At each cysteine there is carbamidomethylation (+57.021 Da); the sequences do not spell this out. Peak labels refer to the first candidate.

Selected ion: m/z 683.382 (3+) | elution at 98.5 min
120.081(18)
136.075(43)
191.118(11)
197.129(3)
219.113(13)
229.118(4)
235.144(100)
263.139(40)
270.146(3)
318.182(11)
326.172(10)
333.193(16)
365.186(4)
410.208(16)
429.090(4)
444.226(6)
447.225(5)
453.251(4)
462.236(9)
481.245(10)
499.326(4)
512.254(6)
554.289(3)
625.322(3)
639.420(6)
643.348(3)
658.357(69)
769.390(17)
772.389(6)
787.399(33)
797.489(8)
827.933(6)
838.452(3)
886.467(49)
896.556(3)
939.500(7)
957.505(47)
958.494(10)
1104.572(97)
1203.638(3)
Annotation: 499.326 y5 | 797.489 y8 | 896.556 y9 | 120.081 F immonium
Putative peptide: QIDGAHIAFAQVIANPVGVK
Probability: 60%
Alternatives: something unlisted (prob. 40%)

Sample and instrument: Organism: Mycobacterium tuberculosis H37Rv. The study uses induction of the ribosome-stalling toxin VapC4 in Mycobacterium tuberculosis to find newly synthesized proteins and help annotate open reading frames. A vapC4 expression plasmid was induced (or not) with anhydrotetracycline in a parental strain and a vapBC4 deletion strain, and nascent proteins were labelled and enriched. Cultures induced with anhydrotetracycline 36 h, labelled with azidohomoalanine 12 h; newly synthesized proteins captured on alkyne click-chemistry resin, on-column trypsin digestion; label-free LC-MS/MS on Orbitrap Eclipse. The digest was prepared with trypsin. For these measurements the instrument was Orbitrap Eclipse.